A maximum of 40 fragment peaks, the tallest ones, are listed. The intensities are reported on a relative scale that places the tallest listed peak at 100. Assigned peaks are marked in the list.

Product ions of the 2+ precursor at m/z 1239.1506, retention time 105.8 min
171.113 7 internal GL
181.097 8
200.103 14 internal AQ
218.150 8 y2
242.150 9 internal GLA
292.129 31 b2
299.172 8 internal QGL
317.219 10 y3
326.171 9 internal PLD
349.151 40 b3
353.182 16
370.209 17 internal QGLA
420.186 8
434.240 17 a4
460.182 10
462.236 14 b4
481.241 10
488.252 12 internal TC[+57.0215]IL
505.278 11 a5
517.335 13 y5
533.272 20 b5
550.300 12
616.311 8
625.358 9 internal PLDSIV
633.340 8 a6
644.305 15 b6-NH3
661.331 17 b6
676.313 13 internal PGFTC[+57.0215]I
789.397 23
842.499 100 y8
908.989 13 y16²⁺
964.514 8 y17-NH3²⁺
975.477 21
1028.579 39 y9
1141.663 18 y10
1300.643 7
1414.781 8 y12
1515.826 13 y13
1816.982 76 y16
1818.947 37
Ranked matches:
1. YQGLAQPGFTC[+57.0215]ILWPLDSIVAK (prob. 0.99)
Formula: C116H177N27O31S | Explained intensity: 79% | Bond coverage: 13 of 21 | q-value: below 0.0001 | Precursor neutral mass: 2476.287 Da | Order not shown by the fragments: Y1-Q2, P7-F9, C11-I12, P15-D17, S18-I19, A21-K22

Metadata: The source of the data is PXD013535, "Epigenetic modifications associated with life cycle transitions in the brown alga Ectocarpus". Organism: Ectocarpus siliculosus. Sample conditions: strain: Ec32; material: histones from isolated nuclei; extract: acid-extracted histones, SDS-PAGE gel band, protease digest. Digestion of the proteins employed trypsin. Mass spectrometer Q Exactive HF-X, fragmentation HCD.